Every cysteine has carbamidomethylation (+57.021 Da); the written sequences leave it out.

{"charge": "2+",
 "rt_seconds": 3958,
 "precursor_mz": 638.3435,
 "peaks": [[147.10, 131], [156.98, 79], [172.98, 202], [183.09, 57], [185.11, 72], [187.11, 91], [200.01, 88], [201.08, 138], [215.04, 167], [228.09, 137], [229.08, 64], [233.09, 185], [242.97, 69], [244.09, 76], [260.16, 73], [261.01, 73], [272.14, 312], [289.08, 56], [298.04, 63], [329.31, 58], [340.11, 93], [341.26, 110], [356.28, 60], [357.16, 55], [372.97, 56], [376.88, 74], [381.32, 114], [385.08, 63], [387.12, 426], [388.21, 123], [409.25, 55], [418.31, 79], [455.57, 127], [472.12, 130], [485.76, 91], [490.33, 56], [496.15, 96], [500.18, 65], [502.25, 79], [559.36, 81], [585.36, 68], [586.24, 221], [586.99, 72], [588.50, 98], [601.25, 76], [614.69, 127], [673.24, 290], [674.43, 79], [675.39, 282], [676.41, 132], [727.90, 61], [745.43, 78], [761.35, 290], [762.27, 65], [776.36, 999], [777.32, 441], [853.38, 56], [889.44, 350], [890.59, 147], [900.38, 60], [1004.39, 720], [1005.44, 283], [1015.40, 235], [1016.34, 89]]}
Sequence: DGVDITSSQIIK 99%
Molecular formula: C54H94N14O21 | Share of listed intensity explained: 53% | Bonds covered: 7 of 11 | Protein's organism: Filifactor alocis | Order taken from the database: D1-G2, S7-I10
Labelled peaks: [(147.10, "y1"), (172.98, "b2"), (244.09, "a3"), (260.16, "y2"), (272.14, "b3"), (356.28, "y3-NH3"), (387.12, "b4"), (388.21, "b4 13C"), (472.12, "a5"), (500.18, "b5"), (601.25, "b6"), (675.39, "y6"), (676.41, "y6 13C"), (776.36, "y7"), (777.32, "y7 13C"), (889.44, "y8"), (890.59, "y8 13C"), (1004.39, "y9"), (1005.44, "y9 13C")]

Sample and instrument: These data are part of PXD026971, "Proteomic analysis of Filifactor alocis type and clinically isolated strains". The sample under study is from Filifactor alocis. Digest: trypsin. Instrument: Orbitrap Fusion; fragmentation: HCD. MS2 resolution: low (0.5 m/z tolerance).